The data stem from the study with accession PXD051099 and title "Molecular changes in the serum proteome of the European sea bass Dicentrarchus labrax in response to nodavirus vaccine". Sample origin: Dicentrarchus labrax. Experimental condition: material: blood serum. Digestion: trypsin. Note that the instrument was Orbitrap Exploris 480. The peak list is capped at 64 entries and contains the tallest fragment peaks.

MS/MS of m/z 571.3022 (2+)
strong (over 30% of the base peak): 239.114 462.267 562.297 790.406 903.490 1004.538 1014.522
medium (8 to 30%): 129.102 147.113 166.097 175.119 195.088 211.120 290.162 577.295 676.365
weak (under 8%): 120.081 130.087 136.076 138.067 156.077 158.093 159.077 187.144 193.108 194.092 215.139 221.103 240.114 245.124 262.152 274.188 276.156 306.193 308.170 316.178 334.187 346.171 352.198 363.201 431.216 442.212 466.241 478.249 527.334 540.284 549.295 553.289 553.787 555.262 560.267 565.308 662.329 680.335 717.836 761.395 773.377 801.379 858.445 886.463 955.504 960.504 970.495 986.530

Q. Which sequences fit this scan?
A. HTLNVDVTSR (confidence 99%)

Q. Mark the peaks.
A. 175.119 [y1]; 262.152 [y2]; 363.201 [y3]; 462.267 [y4]; 577.295 [y5]; 676.365 [y6]; 790.406 [y7]; 903.490 [y8]; 1004.538 [y9]; 239.114 [b2]; 352.198 [b3]; 466.241 [b4]; 565.308 [b5]; 680.335 [b6]; 158.093 [y1-NH3]; 245.124 [y2-NH3]; 346.171 [y3-NH3]; 560.267 [y5-NH3]; 773.377 [y7-NH3]; 886.463 [y8-NH3]; 986.530 [y9-H2O]; 221.103 [b2-H2O]; 334.187 [b3-H2O]; 662.329 [b6-H2O]; 761.395 [b7-H2O]; 211.120 [a2]; 562.297 [parent-H2O²⁺]; 187.144 [int TL-CO]; 215.139 [int TL]

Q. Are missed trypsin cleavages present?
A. No site was missed.

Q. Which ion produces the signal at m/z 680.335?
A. m/z 680.335, ion b6, the first 6 residues (HTLNVD), charge 1+.

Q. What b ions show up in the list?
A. b2, b3, b4, b5 and b6.